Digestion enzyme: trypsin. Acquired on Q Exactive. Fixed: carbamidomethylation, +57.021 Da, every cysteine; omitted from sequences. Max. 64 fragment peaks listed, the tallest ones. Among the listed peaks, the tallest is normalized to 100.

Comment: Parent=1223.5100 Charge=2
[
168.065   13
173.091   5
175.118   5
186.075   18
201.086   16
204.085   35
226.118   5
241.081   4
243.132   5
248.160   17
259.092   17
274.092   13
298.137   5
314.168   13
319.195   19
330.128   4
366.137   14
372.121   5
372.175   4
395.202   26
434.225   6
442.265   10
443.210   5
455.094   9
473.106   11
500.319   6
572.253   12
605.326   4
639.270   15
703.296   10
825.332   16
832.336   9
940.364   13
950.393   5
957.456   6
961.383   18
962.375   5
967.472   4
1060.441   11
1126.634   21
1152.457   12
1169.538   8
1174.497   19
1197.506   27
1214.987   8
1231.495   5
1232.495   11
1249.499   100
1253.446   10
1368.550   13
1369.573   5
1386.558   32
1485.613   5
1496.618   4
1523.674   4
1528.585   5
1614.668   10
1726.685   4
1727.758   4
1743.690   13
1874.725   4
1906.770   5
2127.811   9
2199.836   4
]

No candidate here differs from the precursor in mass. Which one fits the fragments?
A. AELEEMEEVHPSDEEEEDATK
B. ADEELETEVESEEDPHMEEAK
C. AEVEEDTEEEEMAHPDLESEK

Which one? A, AELEEMEEVHPSDEEEEDATK. Matched b and y ions per candidate: 22 for A, 1 for B and 2 for C.

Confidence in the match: secure, 99%
Peak identities: 173.091 a2 | 201.086 b2 | 241.081 int(EE-H2O) | 243.132 int(EL) | 248.160 y2 | 259.092 int(EE) | 314.168 b3 | 319.195 y3 | 372.175 int(ELE) | 434.225 y4 | 443.210 b4 | 572.253 b5 | 703.296 b6 | 832.336 b7 | 950.393 y8 | 961.383 b8 | 1060.441 b9 | 1152.457 y10 | 1197.506 b10 | 1214.987 parent-NH3 2+ | 1231.495 y11-H2O | 1232.495 y11-NH3 | 1249.499 y11 | 1368.550 y12-H2O | 1386.558 y12 | 1485.613 y13 | 1496.618 b13 | 1614.668 y14 | 1726.685 y15-NH3 | 1743.690 y15 | 1874.725 y16 | 2127.811 b18